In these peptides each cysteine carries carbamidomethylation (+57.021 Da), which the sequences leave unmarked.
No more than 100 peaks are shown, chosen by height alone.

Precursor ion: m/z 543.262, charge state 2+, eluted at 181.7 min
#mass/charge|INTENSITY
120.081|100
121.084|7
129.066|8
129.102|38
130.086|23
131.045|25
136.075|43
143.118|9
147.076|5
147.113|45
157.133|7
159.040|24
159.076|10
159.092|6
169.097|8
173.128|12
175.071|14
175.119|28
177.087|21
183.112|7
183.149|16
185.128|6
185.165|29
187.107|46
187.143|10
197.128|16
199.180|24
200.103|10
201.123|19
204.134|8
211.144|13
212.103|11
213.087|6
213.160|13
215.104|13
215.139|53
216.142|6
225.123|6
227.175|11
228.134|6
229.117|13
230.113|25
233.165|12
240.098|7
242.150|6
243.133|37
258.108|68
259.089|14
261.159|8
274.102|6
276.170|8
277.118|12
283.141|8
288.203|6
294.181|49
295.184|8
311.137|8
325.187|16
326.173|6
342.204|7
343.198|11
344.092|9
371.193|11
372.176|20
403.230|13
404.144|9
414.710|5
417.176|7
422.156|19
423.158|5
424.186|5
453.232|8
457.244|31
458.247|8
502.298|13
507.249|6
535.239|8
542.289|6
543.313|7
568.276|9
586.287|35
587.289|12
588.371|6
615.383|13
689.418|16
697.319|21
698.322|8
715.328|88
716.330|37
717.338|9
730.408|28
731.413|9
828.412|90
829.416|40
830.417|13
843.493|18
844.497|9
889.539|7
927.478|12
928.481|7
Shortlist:
1. QLEEEPGQR	75%
Measured neutral mass: 1084.509 Da
Peak annotations:
175.119,y1
225.123,b2-NH3
242.150,b2
343.198,a3
371.193,b3
457.244,y4
458.247,y4 13C
568.276,y5-H2O
586.287,y5
587.289,y5 13C
697.319,y6-H2O
698.322,y6-H2O 13C
715.328,y6
716.330,y6 13C
717.338,y6 13C2

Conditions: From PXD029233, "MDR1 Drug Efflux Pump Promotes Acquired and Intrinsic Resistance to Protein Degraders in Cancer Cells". The specimen is from Homo sapiens. The sample: strain: SUM159; material: cancer cells; resistance: MZ1-resistant; extract: total proteome. Cleavage enzyme: trypsin. Fragmentation | HCD.